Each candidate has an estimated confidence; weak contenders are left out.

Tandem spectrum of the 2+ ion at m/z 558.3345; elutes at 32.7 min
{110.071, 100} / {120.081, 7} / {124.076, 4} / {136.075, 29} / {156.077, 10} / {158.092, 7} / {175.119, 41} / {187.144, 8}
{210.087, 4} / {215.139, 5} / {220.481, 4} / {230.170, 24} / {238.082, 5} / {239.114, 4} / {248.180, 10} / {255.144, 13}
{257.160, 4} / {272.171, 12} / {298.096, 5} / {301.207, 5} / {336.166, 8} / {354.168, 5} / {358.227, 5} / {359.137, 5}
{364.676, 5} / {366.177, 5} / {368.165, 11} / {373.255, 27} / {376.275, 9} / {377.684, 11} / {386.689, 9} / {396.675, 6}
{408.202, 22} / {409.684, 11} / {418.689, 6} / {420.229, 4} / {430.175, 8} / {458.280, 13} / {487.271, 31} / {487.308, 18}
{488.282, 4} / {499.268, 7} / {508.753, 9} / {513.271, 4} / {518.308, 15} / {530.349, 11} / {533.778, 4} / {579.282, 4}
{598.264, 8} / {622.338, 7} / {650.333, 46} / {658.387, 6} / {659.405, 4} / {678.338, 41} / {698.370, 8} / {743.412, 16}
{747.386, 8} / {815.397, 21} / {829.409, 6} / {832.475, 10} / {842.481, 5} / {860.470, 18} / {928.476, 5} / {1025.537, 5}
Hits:
  [TMT6plex]-LDGIN[Deamidated]VVR (0.99)
Modifications: a TMT 6/10/11-plex tag on the N-terminus and deamidation on N5
Calculated monoisotopic mass: 1114.6549 Da
Explained intensity: 21%
Bonds covered: 5 of 7
Source protein: Phosphotransacetylase family protein (DQK91_02045, A0A6P1ZLQ5)
Residues: 127-134
Residues whose order the peaks leave open: L1-D2, G3-I4
Matched peaks:
| m/z | ion |
|---|---|
| 175.119 | y1 |
| 373.255 | y3 |
| 230.170 | cleaved tag |
| 487.308 | a3 |
| 743.412 | b5 |
| 458.280 | b2 |
| 158.092 | y1-NH3 |
| 658.387 | y6 |
| 842.481 | b6 |
| 488.282 | y4 |
| 257.160 | y2-NH3 |

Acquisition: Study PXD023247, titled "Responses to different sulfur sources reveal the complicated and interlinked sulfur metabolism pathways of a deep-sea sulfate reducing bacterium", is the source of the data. Sampled organism(s): Oceanidesulfovibrio marinus. Recorded for this sample: run type: fraction series; strain: CS1; material: cells. Cleavage enzyme: trypsin. Spectra from Q Exactive Plus, fragmentation method HCD.